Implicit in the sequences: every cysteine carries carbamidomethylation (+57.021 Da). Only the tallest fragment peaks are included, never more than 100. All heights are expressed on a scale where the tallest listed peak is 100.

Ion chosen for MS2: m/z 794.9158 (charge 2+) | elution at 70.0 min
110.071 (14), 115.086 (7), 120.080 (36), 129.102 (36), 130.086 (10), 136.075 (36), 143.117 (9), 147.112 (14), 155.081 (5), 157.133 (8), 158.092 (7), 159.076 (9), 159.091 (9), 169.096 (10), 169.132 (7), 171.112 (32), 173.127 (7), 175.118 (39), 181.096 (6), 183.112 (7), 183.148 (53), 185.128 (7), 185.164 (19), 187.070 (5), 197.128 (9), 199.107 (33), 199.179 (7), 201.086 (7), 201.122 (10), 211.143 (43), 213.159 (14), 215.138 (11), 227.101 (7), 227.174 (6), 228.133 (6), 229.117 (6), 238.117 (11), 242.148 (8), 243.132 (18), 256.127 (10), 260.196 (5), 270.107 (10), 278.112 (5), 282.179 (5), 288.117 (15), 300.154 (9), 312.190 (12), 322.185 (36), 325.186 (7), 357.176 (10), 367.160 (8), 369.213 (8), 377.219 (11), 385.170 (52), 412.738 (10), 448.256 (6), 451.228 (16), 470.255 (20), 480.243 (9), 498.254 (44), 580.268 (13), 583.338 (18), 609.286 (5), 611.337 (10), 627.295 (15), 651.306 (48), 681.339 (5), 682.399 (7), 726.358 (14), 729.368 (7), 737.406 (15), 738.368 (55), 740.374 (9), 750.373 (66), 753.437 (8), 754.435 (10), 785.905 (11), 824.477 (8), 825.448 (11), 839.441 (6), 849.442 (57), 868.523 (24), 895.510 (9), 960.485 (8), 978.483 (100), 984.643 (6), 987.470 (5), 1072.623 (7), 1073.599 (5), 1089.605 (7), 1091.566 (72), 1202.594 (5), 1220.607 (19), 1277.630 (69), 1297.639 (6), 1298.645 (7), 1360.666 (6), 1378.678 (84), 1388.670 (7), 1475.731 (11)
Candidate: LPTGEIEVVAEEFR
Assignment confidence: 0.99
Calculated monoisotopic mass: 1587.8144 Da
Mass error: +1.6 ppm
Share of listed intensity explained: 72%
Bonds covered: 13 of 13
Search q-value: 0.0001
Neutral mass: 1587.817 Da
Stretches of unproven order: none
Assigned peaks:
- y1, 175.118
- y2, 322.185
- y3, 451.228
- y4, 580.268
- y5, 651.306
- y6, 750.373
- y7, 849.442
- y8, 978.483
- y9, 1091.566
- y10, 1220.607
- y11, 1277.630
- y12, 1378.678
- y13, 1475.731
- y13^2, 738.368
- b2, 211.143
- b3, 312.190
- b4, 369.213
- b5, 498.254
- b6, 611.337
- b7, 740.374
- b8, 839.441
- y1-17, 158.092
- y10-18, 1202.594
- y12-18, 1360.666
- y13-18^2, 729.368
- b5-18, 480.243
- a2, 183.148
- a5, 470.255
- a6, 583.338
- precursor-18^2, 785.905
- internal VA-28, 143.117
- internal TG, 159.076
- internal VA, 171.112
- internal PT-18, 181.096
- internal GE, 187.070
- internal PT, 199.107
- internal AE, 201.086
- internal EV-28, 201.122
- internal EI-28, 215.138
- internal EV, 229.117
- internal PTG-18, 238.117
- internal EI, 243.132
- internal PTG, 256.127
- internal TGE-18, 270.107
- internal TGE, 288.117
- internal GEI, 300.154
- internal PTGE, 385.170
- internal PTGEIE, 627.295
- imm(F), 120.080

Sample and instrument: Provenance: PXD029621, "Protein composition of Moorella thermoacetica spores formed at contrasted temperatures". Origin (species): Moorella thermoacetica ATCC 39073. Recorded for this sample: strain: ATCC 39073; material: spores; treatment: sporulation at 55 °C; medium: meat liver agar; extract: total spore protein extract. The sample was digested using trypsin. Spectra were acquired by HCD fragmentation; the instrument was Exactive Plus.